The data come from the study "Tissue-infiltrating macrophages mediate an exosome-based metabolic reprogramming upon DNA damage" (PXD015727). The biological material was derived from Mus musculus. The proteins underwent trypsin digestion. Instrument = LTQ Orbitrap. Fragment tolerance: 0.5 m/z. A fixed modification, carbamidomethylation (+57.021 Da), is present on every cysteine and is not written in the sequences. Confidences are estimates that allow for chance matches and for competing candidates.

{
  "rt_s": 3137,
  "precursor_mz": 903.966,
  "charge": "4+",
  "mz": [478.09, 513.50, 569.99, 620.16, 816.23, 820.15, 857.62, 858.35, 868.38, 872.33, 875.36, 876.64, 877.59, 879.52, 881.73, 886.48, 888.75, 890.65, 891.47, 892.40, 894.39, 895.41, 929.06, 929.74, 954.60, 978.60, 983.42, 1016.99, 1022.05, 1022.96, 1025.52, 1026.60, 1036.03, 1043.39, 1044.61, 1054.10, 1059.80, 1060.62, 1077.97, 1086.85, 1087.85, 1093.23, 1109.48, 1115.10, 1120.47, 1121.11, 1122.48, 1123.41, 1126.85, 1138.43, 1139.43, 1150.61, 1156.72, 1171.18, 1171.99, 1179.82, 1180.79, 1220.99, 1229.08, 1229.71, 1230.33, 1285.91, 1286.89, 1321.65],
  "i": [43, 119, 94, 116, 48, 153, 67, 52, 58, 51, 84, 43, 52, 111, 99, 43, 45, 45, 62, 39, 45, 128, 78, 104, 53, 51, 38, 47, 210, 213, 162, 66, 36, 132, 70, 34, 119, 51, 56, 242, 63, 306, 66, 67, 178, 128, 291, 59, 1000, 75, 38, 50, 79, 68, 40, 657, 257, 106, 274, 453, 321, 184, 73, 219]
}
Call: VHTVEDYQAIVDAEWNILYDKLEKIHQSGAK
Certainty: confident, 99%
Monoisotopic mass: 3611.8260 Da; Share of listed intensity explained: 35%; Bond coverage: 10 of 30; Protein: T-complex protein 1 subunit eta (Cct7, P80313); Protein's organism: Mus musculus; Measured neutral mass: 3611.835 Da; Residues whose order the peaks leave open: V1-V4, E5-Q8, N16-E23, K24-K31
What each peak is:
620.16,y11++ or y16+++
820.15,y21+++
868.38,y8
929.06,y16++
1022.05,y17++
1025.52,b9-H2O
1026.60,b9-H2O M+1
1043.39,b9
1059.80,y27+++
1086.85,y18++
1122.48,y19++
1179.82,y20++
1229.08,y21++
1285.91,y22++
1321.65,y23++